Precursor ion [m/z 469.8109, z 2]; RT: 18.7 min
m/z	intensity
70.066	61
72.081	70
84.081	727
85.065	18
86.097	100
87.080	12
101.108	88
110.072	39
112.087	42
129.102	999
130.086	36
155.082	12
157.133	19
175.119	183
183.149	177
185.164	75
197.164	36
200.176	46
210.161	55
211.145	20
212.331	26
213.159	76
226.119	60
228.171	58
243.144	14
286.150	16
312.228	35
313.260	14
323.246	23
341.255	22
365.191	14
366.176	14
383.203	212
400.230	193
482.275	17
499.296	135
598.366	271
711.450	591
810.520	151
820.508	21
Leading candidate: KVIVVPQR, near certain, 99%
Share of listed intensity explained: 70%; Measured neutral mass: 937.607 Da; Residues whose order the peaks leave open: P6-Q7
Labelled peaks:
imm P: 70.066
imm V: 72.081
imm K-NH3: 84.081
imm L/I: 86.097
a1: 101.108
imm R-NH3: 112.087
y1: 175.119
internal-VI-CO: 185.164
a2: 200.176
b2-H2O: 210.161
b2-NH3: 211.145
internal-VI: 213.159
internal-PQ: 226.119
b2: 228.171
y2-NH3: 286.150
internal-VIV: 312.228
a3: 313.260
b3-H2O: 323.246
b3: 341.255
y3-NH3: 383.203
y3: 400.230
y4-NH3: 482.275
y4: 499.296
y5: 598.366
y6: 711.450
y7: 810.520

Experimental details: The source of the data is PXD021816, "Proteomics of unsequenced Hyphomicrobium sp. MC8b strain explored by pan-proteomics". The sample is from Hyphomicrobium sp. MC8b. Sample details: strain: MC8b; material: cells; medium: mineral minimal medium; time: exponential phase; genome: PRJEB40967. The digesting enzyme was trypsin. Tandem mass spectra were obtained on Q Exactive HF.